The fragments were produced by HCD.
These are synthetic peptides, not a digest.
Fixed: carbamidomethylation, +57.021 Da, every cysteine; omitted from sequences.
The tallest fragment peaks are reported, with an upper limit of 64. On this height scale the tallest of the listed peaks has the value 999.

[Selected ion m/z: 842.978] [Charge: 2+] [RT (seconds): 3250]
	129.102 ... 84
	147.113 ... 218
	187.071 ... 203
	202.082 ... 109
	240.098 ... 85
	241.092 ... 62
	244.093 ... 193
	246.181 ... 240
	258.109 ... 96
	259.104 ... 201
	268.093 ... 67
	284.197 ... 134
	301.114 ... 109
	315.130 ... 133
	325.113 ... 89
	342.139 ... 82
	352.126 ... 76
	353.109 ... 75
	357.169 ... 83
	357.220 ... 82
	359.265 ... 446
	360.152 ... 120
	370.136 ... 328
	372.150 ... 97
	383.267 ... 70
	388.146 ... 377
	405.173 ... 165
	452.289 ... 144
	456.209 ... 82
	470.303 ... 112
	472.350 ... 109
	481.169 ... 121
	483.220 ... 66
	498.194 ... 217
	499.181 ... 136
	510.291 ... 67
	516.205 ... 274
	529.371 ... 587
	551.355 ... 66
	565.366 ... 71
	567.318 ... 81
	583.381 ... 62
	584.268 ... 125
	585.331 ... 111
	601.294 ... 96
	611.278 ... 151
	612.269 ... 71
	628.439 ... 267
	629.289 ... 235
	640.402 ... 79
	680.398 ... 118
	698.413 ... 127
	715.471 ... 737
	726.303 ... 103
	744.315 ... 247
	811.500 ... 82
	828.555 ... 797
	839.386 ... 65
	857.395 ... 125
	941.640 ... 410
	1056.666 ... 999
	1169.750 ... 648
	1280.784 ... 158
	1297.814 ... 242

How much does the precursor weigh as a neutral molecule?
The neutral mass is 1683.941 Da, from (m/z − 1.00728) × 2.

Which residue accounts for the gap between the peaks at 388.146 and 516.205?
The spacing comes out at 128.059. That corresponds to glutamine (Q), residue mass 128.059.

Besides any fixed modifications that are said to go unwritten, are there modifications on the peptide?
The answer is no.

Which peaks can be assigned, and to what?
y(1)+ +K 147.113, y(2)+ +V 246.181, y(3)+ +L 359.265, y(4)+ +I 472.350, y(5)+ +G 529.371, y(6)+ +V 628.439, y(7)+ +S 715.471, y(8)+ +L 828.555, y(9)+ +I 941.640, y(10)+ +D 1056.666, y(11)+ +L 1169.750, y(12)+ +Q 1297.814, b(3)+ +SGG 202.082, b(4)+ +G 259.104, b(5)+ +E 388.146, b(6)+ +Q 516.205, b(7)+ +L 629.289, b(8)+ +D 744.315, b(9)+ +I 857.395, y(1)-H2O+ 129.102, y(12)-NH3+ 1280.784, y(12)-H2O++ 640.402, b(4)-H2O+ 241.092, b(5)-H2O+ 370.136, b(6)-H2O+ 498.194, b(6)-NH3+ 499.181, b(7)-H2O+ 611.278, b(7)-NH3+ 612.269, b(8)-H2O+ 726.303, b(9)-H2O+ 839.386, a(5)+ 360.152, a(7)+ 601.294, internal GE 187.071, internal EQ-H2O 240.098, internal GGE 244.093, internal EQ 258.109, internal GIL 284.197, internal GGGE 301.114, internal GEQ 315.130, internal GGEQ 372.150, internal VGIL 383.267

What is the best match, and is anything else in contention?
SGGGEQLDILSVGILVK
Posterior probability: 99%

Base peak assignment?
The signal at m/z 1056.666 is annotated y(10)+: the last 10 residues (DILSVGILVK), charge 1+.

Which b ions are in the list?
b3, b4, b5, b6, b7, b8 and b9.

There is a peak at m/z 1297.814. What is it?
m/z 1297.814 is due to y(12)+, that is, the last 12 residues (QLDILSVGILVK), charge 1+.